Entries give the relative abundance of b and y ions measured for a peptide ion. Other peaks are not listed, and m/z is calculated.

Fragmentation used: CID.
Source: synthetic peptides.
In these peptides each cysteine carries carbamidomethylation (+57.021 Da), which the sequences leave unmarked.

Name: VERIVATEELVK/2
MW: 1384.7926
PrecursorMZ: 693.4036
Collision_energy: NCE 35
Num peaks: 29
229.118 4 b_2
246.181 9 y_2
359.265 12 y_3
359.703 5 y_6^2
385.219 9 b_3
395.221 1 y_7^2
444.755 3 y_8^2
449.753 4 b_8^2
488.308 21 y_4
498.303 6 b_4
501.298 5 y_9^2
514.275 23 b_9^2
570.817 12 b_10^2
579.348 61 y_10^2
597.372 21 b_5
617.350 8 y_5
620.351 12 b_11^2
643.869 33 y_11^2
668.409 21 b_6
718.398 8 y_6
769.457 15 b_7
789.435 19 y_7
888.504 13 y_8
898.499 42 b_8
1001.588 14 y_9
1027.542 100 b_9
1140.626 89 b_10
1157.689 2 y_10
1239.694 87 b_11

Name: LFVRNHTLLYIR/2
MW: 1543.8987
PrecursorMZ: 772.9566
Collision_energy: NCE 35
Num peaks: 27
261.160 14 b_2
288.203 8 y_2
360.228 8 b_3
384.219 5 b_6^2
434.743 38 b_7^2
451.266 24 y_3
491.285 30 b_8^2
515.296 5 y_8^2
516.329 35 b_4
547.827 86 b_9^2
564.350 32 y_4
593.346 14 y_9^2
629.359 73 b_10^2
630.372 35 b_5
642.880 22 y_10^2
677.434 35 y_5
685.901 16 b_11^2
716.415 11 y_11^2
767.431 8 b_6
778.482 27 y_6
868.479 8 b_7
915.541 62 y_7
981.563 30 b_8
1029.584 100 y_8
1094.647 46 b_9
1257.710 30 b_10
1370.794 62 b_11

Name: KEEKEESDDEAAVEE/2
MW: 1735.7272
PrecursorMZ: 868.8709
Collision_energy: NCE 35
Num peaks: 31
277.103 3 y_2
376.171 6 y_3
387.187 6 b_3
447.209 4 y_4
515.282 7 b_4
518.246 5 y_5
545.730 2 b_9^2
610.252 2 b_10^2
644.325 6 b_5
645.770 8 b_11^2
647.288 6 y_6
681.289 41 b_12^2
730.823 77 b_13^2
740.302 2 y_13^2
762.315 7 y_7
773.368 23 b_6
795.344 100 b_14^2
804.823 11 y_14^2
860.400 7 b_7
964.374 4 y_9
975.427 23 b_8
1090.453 24 b_9
1093.417 2 y_10
1219.496 20 b_10
1222.459 2 y_11
1290.533 24 b_11
1350.554 4 y_12
1361.570 32 b_12
1460.639 33 b_13
1479.597 5 y_13
1608.640 5 y_14

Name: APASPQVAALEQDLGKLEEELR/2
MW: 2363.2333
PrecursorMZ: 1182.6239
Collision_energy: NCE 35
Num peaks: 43
417.246 5 y_3
546.288 12 y_4
552.278 5 b_6
651.346 12 b_7
665.354 2 y_11^2
675.331 14 y_5
722.383 9 b_8
729.875 1 y_12^2
786.417 1 y_13^2
788.415 29 y_6
793.420 7 b_9
821.936 1 y_14^2
857.455 4 y_15^2
906.504 11 b_10
909.983 1 b_18^2
916.510 12 y_7
971.018 3 y_17^2
973.531 38 y_8
974.505 20 b_19^2
1019.544 100 y_18^2
1035.547 11 b_11
1039.026 2 b_20^2
1063.060 79 y_19^2
1086.615 78 y_9
1095.568 2 b_21^2
1098.579 47 y_20^2
1147.105 20 y_21^2
1163.605 5 b_12
1201.642 19 y_10
1278.632 24 b_13
1329.701 32 y_11
1391.717 5 b_14
1448.738 3 b_15
1458.743 46 y_12
1571.828 32 y_13
1576.833 7 b_16
1642.865 38 y_14
1689.917 5 b_17
1713.902 44 y_15
1812.970 9 y_16
1818.960 7 b_18
1941.029 1 y_17
1948.002 3 b_19

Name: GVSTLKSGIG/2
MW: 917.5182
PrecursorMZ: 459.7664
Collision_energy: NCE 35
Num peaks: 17
157.097 21 b_2
189.123 7 y_2
244.129 11 b_3
246.145 2 y_3
333.177 8 y_4
345.177 7 b_4
365.708 2 b_8^2
381.721 52 y_8^2
422.250 81 b_9^2
431.256 9 y_9^2
574.356 44 y_6
586.356 7 b_6
673.388 2 b_7
675.404 26 y_7
730.409 10 b_8
762.436 100 y_8
843.493 4 b_9